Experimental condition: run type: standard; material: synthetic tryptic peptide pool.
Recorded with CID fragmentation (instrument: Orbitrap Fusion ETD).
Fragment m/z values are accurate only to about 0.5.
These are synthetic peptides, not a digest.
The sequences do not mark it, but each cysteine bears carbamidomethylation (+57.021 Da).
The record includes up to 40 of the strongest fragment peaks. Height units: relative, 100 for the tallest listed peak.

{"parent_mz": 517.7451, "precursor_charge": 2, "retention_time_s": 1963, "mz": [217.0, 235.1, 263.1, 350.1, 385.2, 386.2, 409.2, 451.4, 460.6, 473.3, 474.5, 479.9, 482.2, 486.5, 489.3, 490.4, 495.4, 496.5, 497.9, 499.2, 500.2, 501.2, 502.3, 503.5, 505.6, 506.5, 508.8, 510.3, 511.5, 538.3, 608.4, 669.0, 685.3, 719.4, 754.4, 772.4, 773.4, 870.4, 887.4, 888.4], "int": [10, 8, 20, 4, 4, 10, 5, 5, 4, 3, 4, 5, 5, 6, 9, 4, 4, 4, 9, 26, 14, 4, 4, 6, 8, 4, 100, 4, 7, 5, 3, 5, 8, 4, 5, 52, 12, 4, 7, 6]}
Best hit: FDSFEYVK
Probability correct: 99%
PTMs: none
Elemental formula: C50H67N9O15
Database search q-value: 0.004
Labelled peaks: 508.8 prec-H2O 2+; 772.4 y6; 263.1 b2; 773.4 y6 iso1; 235.1 a2; 685.3 y5; 887.4 y7; 888.4 b7; 754.4 y6-H2O; 409.2 y3; 538.3 y4; 350.1 b3; 608.4 b5-H2O